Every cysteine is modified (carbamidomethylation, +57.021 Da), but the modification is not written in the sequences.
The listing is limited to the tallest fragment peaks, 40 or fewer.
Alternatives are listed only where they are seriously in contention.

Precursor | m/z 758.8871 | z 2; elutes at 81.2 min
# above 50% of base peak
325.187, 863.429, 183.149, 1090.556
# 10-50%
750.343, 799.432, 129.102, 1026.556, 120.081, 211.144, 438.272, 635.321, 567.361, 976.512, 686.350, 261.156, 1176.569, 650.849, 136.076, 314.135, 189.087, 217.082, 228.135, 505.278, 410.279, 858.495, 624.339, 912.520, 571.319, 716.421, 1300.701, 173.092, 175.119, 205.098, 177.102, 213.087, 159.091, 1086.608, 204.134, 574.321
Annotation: 175.119 -> y1; 189.087 -> a2; 217.082 -> b2; 314.135 -> b3; 325.187 -> internal PIN; 438.272 -> internal PINI; 571.319 -> y5-CH4SO; 635.321 -> y5; 650.849 -> y11++; 686.350 -> y6-CH4SO; 750.343 -> y6; 799.432 -> y7-CH4SO; 863.429 -> y7; 912.520 -> y8-CH4SO; 976.512 -> y8; 1026.556 -> y9-CH4SO; 1090.556 -> y9; 1300.701 -> y11
Rank 1: SEPINIIDALEM[Oxidation]R
ID confidence: firm
Mods: oxidation on M12
Elemental formula: C64H109N17O23S
Error: -0.4 ppm
Source protein: Apolipoprotein B-100 (APOB, P04114)
Protein positions: 2031-2043
Protein's organism: Homo sapiens
Precursor neutral mass: 1515.760 Da
Specificity: one end was not made by the enzyme

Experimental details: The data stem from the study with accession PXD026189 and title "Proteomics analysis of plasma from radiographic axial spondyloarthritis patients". Origin (species): Homo sapiens. Sample conditions: material: depleted plasma; treatment: adalimumab; clinical group: axial spondyloarthritis, non-responder. The protease used was trypsin. Measurements were performed with Q Exactive HF as the instrument.